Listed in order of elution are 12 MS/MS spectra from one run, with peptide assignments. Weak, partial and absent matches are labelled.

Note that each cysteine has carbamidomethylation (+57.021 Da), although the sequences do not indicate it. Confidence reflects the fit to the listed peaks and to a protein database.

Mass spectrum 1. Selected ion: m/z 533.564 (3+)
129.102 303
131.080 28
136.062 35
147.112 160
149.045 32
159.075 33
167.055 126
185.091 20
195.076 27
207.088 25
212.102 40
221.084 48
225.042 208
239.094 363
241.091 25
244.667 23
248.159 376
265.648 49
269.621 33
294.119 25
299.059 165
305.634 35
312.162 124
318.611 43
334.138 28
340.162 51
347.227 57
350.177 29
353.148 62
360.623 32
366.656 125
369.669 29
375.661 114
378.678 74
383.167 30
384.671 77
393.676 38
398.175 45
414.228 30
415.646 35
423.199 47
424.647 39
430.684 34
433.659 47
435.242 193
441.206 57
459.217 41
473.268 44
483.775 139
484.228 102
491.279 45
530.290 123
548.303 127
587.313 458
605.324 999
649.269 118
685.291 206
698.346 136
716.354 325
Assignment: ASSHSSQT(ph)QGGGSVTK
Reliability: long shot
Alternative assignments: ASSHSS(ph)QTQGGGSVTK - long shot; ASSHS(ph)SQTQGGGSVTK - long shot
Too few site-determining ions to place the modification firmly.
Fragment matches, assuming the first: 129.102: y1-18, 131.080: a2, 147.112: y1, 159.075: b2, 248.159: y2, 265.648: y6-18(2+), 334.138: b7-18(2+), 347.227: y3, 383.167: b4, 384.671: b8-98(2+), 424.647: b8-18(2+), 433.659: b8(2+), 473.268: y5-18, 491.279: y5, 530.290: y6-18, 548.303: y6, 587.313: y7-18, 605.324: y7, 685.291: b7, 716.354: y8-17

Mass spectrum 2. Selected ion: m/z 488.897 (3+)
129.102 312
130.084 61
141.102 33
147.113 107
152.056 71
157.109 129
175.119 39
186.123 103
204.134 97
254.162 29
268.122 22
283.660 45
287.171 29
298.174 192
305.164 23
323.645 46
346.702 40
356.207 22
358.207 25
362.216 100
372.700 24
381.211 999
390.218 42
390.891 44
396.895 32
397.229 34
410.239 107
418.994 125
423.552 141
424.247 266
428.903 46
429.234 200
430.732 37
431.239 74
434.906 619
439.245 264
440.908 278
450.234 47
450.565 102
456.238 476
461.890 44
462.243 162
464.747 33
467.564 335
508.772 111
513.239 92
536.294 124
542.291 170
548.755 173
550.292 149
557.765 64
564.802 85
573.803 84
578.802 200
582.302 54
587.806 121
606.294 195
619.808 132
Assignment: RPAGGRPS(ph)PSAM(ox)GK
Reliability: near certain
PTMs: phosphorylation on S8 and oxidation on M12
Fragment matches: 129.102: y1-18, 130.084: y1-17, 147.113: y1, 186.123: y2-18, 204.134: y2, 254.162: b2, 287.171: y3-64, 298.174: b6(2+), 346.702: b7(2+), 358.207: y4-64, 381.211: b8-98(2+), 439.245: b5, 456.238: precursor-98(3+), 467.564: precursor-64(3+), 508.772: b11-98(2+), 513.239: b10-18(2+), 536.294: internal PAGGRP, 542.291: y6-64, 548.755: b11-18(2+), 557.765: b11(2+), 582.302: b12-98(2+), 606.294: y6

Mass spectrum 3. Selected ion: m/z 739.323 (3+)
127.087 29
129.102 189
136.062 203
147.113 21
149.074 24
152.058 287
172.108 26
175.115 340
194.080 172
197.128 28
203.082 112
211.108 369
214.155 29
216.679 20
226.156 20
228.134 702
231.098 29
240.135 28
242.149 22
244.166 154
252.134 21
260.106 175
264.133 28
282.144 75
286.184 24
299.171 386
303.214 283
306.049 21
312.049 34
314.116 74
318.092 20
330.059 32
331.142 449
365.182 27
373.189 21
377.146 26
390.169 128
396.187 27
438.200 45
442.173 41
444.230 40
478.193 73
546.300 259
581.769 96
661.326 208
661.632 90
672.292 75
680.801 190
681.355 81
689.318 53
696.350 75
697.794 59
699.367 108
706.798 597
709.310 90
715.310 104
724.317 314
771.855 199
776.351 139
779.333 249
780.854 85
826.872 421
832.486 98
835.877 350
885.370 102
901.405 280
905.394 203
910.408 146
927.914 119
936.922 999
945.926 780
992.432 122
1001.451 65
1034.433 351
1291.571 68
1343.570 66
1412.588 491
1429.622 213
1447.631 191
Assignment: VQAMQISS(ph)EKEEDDNEKR
Reliability: very likely
PTMs: phosphorylation on S8
Fragment matches: 211.108: b2-17, 228.134: b2, 282.144: b3-17, 286.184: y2-17, 299.171: b3, 303.214: y2, 331.142: internal QAM, 373.189: internal MQI, 444.230: internal AMQI, 546.300: y4, 581.769: y9(2+), 661.326: y5, 680.801: y11-98(2+), 724.317: y12-98(2+), 776.351: y6, 780.854: y13-98(2+), 885.370: y14-17(2+), 905.394: y7, 910.408: y15-98(2+), 945.926: y16-98(2+), 1034.433: y8, 1291.571: y10, 1447.631: y12-98

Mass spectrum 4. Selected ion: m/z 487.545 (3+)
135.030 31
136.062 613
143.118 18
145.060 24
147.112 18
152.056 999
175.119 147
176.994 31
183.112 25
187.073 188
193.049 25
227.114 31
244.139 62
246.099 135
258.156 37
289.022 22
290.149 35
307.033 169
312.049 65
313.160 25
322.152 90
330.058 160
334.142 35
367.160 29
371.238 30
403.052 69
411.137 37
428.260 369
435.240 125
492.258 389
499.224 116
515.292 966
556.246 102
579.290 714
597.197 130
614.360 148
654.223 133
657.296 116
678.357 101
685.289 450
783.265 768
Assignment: SRS(ph)GEGEVSGLM(ox)R
Reliability: near certain
PTMs: phosphorylation on S3 and oxidation on M12; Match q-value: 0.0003
Fragment matches: 145.060: internal SG, 175.119: y1, 227.114: b2-17, 244.139: b2, 258.156: y2-64, 290.149: y5(2+), 313.160: b3-98, 322.152: y2, 371.238: y3-64, 411.137: b3, 428.260: y4-64, 435.240: y3, 492.258: y4, 499.224: b5-98, 515.292: y5-64, 556.246: b6-98, 579.290: y5, 597.197: b5, 614.360: y6-64, 654.223: b6, 678.357: y6, 685.289: b7-98, 783.265: b7

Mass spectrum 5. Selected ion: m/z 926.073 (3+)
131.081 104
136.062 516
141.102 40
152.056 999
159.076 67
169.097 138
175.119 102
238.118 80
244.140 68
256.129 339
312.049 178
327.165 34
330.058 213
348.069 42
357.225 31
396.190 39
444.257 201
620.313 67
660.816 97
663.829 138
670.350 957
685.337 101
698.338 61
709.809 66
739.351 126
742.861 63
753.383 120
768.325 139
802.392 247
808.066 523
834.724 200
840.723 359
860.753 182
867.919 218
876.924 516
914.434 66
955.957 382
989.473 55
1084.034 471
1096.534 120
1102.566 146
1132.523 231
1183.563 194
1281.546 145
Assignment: SAPASPNHAGVLSAHSSGAQT(ph)PESLS(ph)R
Reliability: likely
Alternative assignments: SAPASPNHAGVLSAHSSGAQT(ph)PES(ph)LSR - long shot
Too few site-determining ions to place the modification firmly.
Fragment matches, assuming the first: 131.081: a2, 159.076: b2, 175.119: y1, 238.118: b3-18, 244.140: y2-98, 256.129: b3, 327.165: b4, 357.225: y3-98, 396.190: b5-18, 444.257: y4-98, 670.350: y6-98, 709.809: y13-98(2+), 742.861: b16(2+), 768.325: y6, 914.434: b20(2+), 955.957: b21-98(2+), 989.473: b11, 1102.566: b12, 1281.546: y12-98

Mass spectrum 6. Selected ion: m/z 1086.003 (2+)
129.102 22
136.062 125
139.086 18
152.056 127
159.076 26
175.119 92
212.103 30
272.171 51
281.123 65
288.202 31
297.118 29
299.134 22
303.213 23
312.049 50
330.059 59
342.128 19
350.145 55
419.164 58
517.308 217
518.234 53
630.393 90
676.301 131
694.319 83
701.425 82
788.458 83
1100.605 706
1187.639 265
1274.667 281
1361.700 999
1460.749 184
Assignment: TGSS(ph)PNSVSSSPTNSAITQLR
Reliability: likely
Alternative assignments: TGS(ph)SPNSVSSSPTNSAITQLR - long shot
Too few site-determining ions to place the modification firmly.
Fragment matches, assuming the first: 159.076: b2, 175.119: y1, 212.103: internal PN, 281.123: internal PNS-18, 288.202: y2, 299.134: internal PNS, 517.308: y4, 630.393: y5, 701.425: y6, 788.458: y7, 1100.605: y10, 1187.639: y11, 1274.667: y12, 1361.700: y13

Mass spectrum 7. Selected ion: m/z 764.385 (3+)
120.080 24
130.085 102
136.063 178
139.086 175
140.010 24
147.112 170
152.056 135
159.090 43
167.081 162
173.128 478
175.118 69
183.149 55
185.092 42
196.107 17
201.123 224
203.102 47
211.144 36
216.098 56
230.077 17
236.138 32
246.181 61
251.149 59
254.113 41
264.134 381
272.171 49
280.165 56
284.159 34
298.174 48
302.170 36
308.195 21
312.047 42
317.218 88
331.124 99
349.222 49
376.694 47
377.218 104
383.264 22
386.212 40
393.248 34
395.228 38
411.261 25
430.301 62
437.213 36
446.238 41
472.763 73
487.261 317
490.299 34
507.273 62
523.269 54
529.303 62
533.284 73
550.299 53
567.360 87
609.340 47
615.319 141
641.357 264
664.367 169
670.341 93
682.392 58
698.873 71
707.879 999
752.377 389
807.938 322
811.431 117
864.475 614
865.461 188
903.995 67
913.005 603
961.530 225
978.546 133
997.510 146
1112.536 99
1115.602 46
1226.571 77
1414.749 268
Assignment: TTS(ph)PPLSIPTTHLIHQPAGSR
Reliability: likely
Alternative assignments: T(ph)TSPPLSIPTTHLIHQPAGSR - long shot; TT(ph)SPPLSIPTTHLIHQPAGSR - long shot
Too few site-determining ions to place the modification firmly.
Fragment matches, assuming the first: 175.118: y1, 183.149: internal PL-28, 185.092: b2-18, 203.102: b2, 211.144: internal PL, 216.098: internal AGS, 251.149: internal HL, 280.165: internal PLS-18, 298.174: internal PLS, 308.195: internal PPL, 376.694: y7(2+), 395.228: internal PPLS, 411.261: internal PLSI, 437.213: internal PTTH, 487.261: y5, 550.299: internal PTTHL, 615.319: y6, 641.357: y18(3+), 698.873: y13-18(2+), 707.879: y13(2+), 752.377: y7, 807.938: y15(2+), 864.475: y16(2+), 865.461: y8, 903.995: y17-18(2+), 913.005: y17(2+), 961.530: y18(2+), 978.546: y9, 1115.602: y10, 1414.749: y13
Looks chimeric with: SLTNDWEDHLAVK [z=2] - 147.112: y1, 201.123: b2, 246.181: y2, 302.170: b3, 317.218: y3, 430.301: y4, 567.360: y5, 811.431: y7, 997.510: y8, 1112.536: y9, 1226.571: y10

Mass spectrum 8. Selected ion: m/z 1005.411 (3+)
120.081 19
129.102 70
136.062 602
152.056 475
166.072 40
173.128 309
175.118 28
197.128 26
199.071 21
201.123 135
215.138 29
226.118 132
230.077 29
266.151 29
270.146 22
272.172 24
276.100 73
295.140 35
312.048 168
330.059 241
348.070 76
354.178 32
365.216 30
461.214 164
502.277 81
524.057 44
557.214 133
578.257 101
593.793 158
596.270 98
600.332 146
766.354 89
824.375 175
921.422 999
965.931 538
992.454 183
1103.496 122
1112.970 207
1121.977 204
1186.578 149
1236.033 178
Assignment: GPGPGTEPALCGS(ph)GPSS(ph)PQQAPPAVHSGPC
Reliability: long shot
Alternative assignments: GPGPGTEPALCGSGPS(ph)S(ph)PQQAPPAVHSGPC - long shot; GPGPGTEPALCGS(ph)GPS(ph)SPQQAPPAVHSGPC - long shot
Too few site-determining ions to place the modification firmly.
Fragment matches, assuming the first: 266.151: internal APP, 276.100: y2, 354.178: internal PQQ, 365.216: internal PPAV, 461.214: y9(2+), 502.277: internal PPAVH, 557.214: y5, 578.257: b7-18, 596.270: b7, 824.375: y8, 921.422: y9, 992.454: y10, 1103.496: y11-17

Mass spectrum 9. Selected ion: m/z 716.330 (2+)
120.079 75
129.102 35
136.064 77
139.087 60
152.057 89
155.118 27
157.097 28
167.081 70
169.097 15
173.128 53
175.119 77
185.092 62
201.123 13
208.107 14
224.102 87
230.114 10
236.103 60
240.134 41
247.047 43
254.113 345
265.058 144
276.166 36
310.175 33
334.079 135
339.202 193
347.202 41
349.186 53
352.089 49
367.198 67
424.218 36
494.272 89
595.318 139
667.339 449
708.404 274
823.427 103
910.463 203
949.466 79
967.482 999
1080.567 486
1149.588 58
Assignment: S(ph)PSLGSDLTFATR
Reliability: very likely
Alternative assignments: SPS(ph)LGSDLTFATR - long shot
Too few site-determining ions to place the modification firmly.
PTMs: phosphorylation on S1; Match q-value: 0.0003
Fragment matches, assuming the first: 120.079: imm F, 157.097: internal PS-28, 167.081: b2-98, 173.128: internal SL-28, 175.119: y1, 185.092: internal PS, 201.123: internal SL, 247.047: b2-18, 254.113: b3-98, 265.058: b2, 276.166: y2, 334.079: b3-18, 347.202: y3, 352.089: b3, 367.198: b4-98, 424.218: b5-98, 494.272: y4, 595.318: y5, 667.339: precursor-98(2+), 708.404: y6, 823.427: y7, 910.463: y8, 949.466: y9-18, 967.482: y9, 1080.567: y10, 1149.588: y11-18

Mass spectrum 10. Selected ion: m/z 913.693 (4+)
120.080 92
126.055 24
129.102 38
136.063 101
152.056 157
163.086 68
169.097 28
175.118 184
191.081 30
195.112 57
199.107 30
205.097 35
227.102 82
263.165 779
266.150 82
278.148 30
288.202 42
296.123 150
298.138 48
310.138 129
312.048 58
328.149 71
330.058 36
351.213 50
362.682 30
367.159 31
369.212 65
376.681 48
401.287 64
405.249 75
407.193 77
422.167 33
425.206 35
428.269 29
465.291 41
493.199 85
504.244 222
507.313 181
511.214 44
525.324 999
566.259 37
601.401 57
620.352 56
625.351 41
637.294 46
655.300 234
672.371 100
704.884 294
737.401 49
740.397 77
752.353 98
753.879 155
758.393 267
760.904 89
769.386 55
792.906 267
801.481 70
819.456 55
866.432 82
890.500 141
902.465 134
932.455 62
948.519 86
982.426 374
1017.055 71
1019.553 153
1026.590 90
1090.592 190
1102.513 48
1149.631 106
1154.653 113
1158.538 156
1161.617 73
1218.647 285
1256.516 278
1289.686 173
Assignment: KQDAET(ph)PPPPDPPAPETLLAPPPLPST(ph)PDPPRR
Reliability: likely
Alternative assignments: KQDAET(ph)PPPPDPPAPETLLAPPPLPS(ph)TPDPPRR - long shot
Too few site-determining ions to place the modification firmly.
Fragment matches, assuming the first: 120.080: b2-18(2+), 169.097: internal PA, 175.118: y1, 195.112: internal PP, 199.107: internal PE-28, 227.102: internal PE, 263.165: y4(2+), 266.150: internal PPA, 298.138: internal APE, 310.138: internal PPD, 328.149: internal PET, 351.213: internal PPR, 369.212: y6(2+), 376.681: b7-98(2+), 405.249: internal PPPL, 407.193: internal PPPD, 425.206: b4-18, 428.269: y3, 504.244: internal PPPPD, 507.313: y4-18, 525.324: y4, 625.351: internal PETLLA, 655.300: b6-98, 704.884: y13-98(2+), 737.401: y6, 740.397: y14-98(2+), 752.353: b7-98, 753.879: y13(2+), 902.465: y16(2+), 932.455: b18-98(2+), 1017.055: y19-98(2+), 1102.513: y9, 1149.631: y22-98(2+), 1158.538: b11-98, 1256.516: b11

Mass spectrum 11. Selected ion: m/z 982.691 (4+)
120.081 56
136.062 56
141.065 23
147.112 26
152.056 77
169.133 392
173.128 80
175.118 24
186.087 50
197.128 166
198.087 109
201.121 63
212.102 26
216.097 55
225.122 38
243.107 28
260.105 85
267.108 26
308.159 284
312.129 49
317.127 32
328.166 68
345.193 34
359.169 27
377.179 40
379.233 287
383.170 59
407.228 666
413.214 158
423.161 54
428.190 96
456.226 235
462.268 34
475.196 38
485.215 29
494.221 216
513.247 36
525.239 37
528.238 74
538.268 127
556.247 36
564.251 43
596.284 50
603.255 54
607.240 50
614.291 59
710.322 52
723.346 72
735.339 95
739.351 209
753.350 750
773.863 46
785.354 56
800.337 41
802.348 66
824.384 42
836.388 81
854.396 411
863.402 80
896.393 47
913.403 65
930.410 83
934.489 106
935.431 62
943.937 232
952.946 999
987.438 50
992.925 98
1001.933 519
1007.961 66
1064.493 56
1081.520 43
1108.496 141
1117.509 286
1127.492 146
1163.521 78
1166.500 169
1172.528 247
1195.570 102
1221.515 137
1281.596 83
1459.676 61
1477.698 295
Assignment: (pyro)-QVPVMQGTGMQGASIQGGSQPGGFS(ph)PGQNQVTPQDHEK
Reliability: very likely
PTMs: cyclisation to pyroglutamate on the N-terminus and phosphorylation on S25; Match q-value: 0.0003
Fragment matches: 120.081: imm F, 147.112: y1, 169.133: internal VP-28, 173.128: internal SI-28, 186.087: internal QG, 197.128: internal VP, 198.087: internal SQ-18, 201.121: internal SI, 212.102: internal PGG, 216.097: internal SQ, 243.107: internal QN, 260.105: internal MQ, 267.108: internal HE, 308.159: b3, 317.127: internal MQG, 328.166: internal PVM, 359.169: internal PGGF, 377.179: y6(2+), 379.233: a4, 407.228: b4, 413.214: y3, 428.190: internal GQNQ, 456.226: internal PVMQ, 513.247: internal PVMQG, 525.239: internal PGQNQ, 528.238: y4, 538.268: b5, 614.291: internal PVMQGT, 723.346: b7, 735.339: y6-18, 739.351: y13(2+), 753.350: y6, 773.863: y14-98(2+), 836.388: y7-18, 854.396: y7, 863.402: b9-18, 896.393: y15(2+), 952.946: y18-98(2+), 992.925: y18-18(2+), 1001.933: y18(2+), 1064.493: y9-17, 1081.520: y9, 1117.509: y22-98(2+), 1166.500: y22(2+), 1195.570: y10, 1221.515: y23-18(2+), 1281.596: y25-98(2+), 1459.676: y13-18, 1477.698: y13

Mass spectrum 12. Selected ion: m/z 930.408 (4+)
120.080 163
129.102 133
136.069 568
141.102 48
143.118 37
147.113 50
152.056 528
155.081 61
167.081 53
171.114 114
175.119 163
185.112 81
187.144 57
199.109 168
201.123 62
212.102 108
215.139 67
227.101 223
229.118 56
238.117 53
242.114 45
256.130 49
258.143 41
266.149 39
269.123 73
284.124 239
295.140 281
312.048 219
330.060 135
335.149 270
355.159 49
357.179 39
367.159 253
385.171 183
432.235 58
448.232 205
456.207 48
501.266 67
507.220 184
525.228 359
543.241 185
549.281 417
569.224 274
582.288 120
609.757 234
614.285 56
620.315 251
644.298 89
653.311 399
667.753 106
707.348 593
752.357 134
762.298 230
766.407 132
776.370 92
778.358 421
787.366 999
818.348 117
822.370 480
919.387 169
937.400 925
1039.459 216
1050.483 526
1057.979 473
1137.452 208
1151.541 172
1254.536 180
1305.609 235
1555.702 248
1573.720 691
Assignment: LAS(ph)PSGSTS(ph)SGLEVVAPEGTSAPGGGPGTLDDSATICR
Reliability: long shot
Alternative assignments: LAS(ph)PSGSTSS(ph)GLEVVAPEGTSAPGGGPGTLDDSATICR - long shot; LAS(ph)PSGST(ph)SSGLEVVAPEGTSAPGGGPGTLDDSATICR - long shot; LASPS(ph)GSTS(ph)SGLEVVAPEGTSAPGGGPGTLDDSATICR - long shot
Too few site-determining ions to place the modification firmly.
Fragment matches, assuming the first: 143.118: internal GL-28, 155.081: internal PG, 171.114: internal GL, 175.119: y1, 187.144: internal TL-28, 199.109: internal PE-28, 201.123: internal EV-28, 212.102: internal PGG, 215.139: internal TL, 227.101: internal PE, 229.118: internal EV, 238.117: internal SAP-18, 242.114: internal PSG, 256.130: internal SAP, 258.143: internal SGL, 269.123: internal PGGG, 284.124: internal PEG, 335.149: y2, 355.159: internal APEG, 385.171: internal PEGT, 448.232: y3, 543.241: internal PEGTSA, 549.281: y4, 582.288: b7-98, 620.315: y5, 644.298: y12-18(2+), 653.311: y12(2+), 707.348: y6, 778.358: y16-18(2+), 787.366: y16(2+), 822.370: y7, 919.387: y8-18, 937.400: y8, 1050.483: y9, 1151.541: y10, 1305.609: y12, 1555.702: y16-18, 1573.720: y16

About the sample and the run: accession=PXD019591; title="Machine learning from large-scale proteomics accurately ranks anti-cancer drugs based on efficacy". Taxonomy: Homo sapiens. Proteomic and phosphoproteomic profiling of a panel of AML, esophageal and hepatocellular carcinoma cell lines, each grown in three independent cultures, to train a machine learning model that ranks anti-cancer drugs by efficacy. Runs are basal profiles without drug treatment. The sample: material: cancer cell line. The proteins underwent trypsin digestion. MS/MS acquired on Q Exactive Plus.